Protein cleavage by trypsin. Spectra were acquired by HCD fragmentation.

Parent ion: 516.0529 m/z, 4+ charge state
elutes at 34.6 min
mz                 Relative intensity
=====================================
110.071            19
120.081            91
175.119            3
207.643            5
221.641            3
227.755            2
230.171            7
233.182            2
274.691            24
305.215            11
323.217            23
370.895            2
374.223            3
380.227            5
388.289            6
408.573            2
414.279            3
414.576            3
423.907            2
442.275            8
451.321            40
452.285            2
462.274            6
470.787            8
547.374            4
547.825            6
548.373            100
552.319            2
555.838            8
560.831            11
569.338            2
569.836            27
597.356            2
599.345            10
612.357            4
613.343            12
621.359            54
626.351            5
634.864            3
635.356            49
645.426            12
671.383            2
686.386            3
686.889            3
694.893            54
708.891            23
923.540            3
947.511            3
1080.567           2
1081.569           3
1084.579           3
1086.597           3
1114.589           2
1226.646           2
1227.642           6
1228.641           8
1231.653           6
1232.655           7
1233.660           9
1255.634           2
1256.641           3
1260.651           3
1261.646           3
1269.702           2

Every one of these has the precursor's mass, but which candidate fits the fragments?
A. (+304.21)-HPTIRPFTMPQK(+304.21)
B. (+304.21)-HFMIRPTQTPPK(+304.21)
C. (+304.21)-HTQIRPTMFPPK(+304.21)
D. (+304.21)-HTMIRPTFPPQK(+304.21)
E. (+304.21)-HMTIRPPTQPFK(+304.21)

It's C: (+304.21)-HTQIRPTMFPPK(+304.21).

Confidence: 99%
Identified fragments: y2 = 548.37; Imm-F = 120.08; b8++ = 635.36; y1 = 451.32; b7++ = 569.84; y2++ = 274.69; y3++ = 323.22; b9++ = 708.89; Imm-H = 110.07; y3 = 645.43; whole tag = 305.22; b7-H2O++ = 560.83; b5++ = 470.79; b1 = 442.28; y5++ = 462.27; b8-H2O++ = 626.35; b7+++ = 380.23; b1++ = 221.64; y5 = 923.54; a1 = 414.28; b8 = 1269.70; b3 = 671.38; b8+++ = 423.91; y7-H2O++ = 552.32